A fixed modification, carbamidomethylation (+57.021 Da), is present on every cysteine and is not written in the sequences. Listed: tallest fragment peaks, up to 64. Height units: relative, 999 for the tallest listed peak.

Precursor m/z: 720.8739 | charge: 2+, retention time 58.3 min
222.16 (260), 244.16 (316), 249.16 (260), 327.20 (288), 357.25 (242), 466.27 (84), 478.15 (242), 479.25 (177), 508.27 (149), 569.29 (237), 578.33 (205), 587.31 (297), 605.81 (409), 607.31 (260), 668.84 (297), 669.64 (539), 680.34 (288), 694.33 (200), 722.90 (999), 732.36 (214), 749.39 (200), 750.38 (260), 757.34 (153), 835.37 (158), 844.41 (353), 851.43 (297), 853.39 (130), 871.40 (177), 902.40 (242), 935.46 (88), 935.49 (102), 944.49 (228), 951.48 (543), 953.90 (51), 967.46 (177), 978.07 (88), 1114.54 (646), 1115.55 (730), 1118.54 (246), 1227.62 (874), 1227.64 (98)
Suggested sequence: NVLYTTYDNLPK
Match probability: 99%
PTMs: none; Molecular formula: C66H101N15O21; Calculated monoisotopic mass: 1439.7296 Da; Precursor mass error: +2.5 ppm; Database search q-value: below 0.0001; Source protein: Transcription-repair-coupling factor (mfd, A5FKM8); Location: 4-15; Species: Flavobacterium johnsoniae; Observed mass: 1439.733 Da
Peaks accounted for: {"244.16": "y2", "327.20": "b3", "357.25": "y3", "479.25": "internal LYTT", "569.29": "y5-NH3", "605.81": "y10-NH3++", "732.36": "y6-NH3", "951.48": "y8", "1114.54": "y9", "1115.55": "y9 isotope", "1227.62": "y10"}

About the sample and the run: The material is from Flavobacterium johnsoniae. The sample: medium: CYE medium. Digestion enzyme: trypsin. Instrument: timsTOF Pro.